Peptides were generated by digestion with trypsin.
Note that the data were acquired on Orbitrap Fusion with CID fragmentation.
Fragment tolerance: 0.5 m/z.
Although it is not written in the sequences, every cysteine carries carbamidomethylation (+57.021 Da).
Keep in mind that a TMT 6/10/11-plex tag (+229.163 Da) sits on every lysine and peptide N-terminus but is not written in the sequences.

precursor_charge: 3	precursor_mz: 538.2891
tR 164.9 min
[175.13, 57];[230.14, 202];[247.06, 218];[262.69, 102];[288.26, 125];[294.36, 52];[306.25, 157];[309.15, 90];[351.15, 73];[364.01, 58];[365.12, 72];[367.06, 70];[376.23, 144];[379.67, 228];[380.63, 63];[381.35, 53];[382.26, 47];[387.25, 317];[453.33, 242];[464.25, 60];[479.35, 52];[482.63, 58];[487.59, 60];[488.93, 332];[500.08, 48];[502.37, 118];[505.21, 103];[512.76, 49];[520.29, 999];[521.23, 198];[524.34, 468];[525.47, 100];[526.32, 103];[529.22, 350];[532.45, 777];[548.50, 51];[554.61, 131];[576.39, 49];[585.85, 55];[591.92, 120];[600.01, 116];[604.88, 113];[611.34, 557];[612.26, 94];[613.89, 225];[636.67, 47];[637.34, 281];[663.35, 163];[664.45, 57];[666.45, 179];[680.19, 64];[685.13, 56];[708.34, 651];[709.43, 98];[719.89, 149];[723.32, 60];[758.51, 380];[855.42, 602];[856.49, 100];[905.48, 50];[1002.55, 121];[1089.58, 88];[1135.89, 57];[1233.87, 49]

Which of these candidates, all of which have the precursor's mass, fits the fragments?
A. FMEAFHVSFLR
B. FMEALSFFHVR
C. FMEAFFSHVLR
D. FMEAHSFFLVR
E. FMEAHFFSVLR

Answer: C

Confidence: 0.99
Fragment annotation:
y1: 175.13
y4 2+: 262.69
y2: 288.26
y5 2+: 306.25
y6 2+: 379.67
y3: 387.25
y7 2+: 453.33
y8 2+: 488.93
y4: 524.34
y4 isotope: 525.47
parent-H2O 3+: 532.45
b8-H2O 2+: 604.88
y5: 611.34
y5 isotope: 612.26
b8 2+: 613.89
b3: 637.34
b9 2+: 663.35
b4: 708.34
b4 isotope: 709.43
b10 2+: 719.89
y6: 758.51
b5: 855.42
b5 isotope: 856.49
y7: 905.48
b6: 1002.55
b7: 1089.58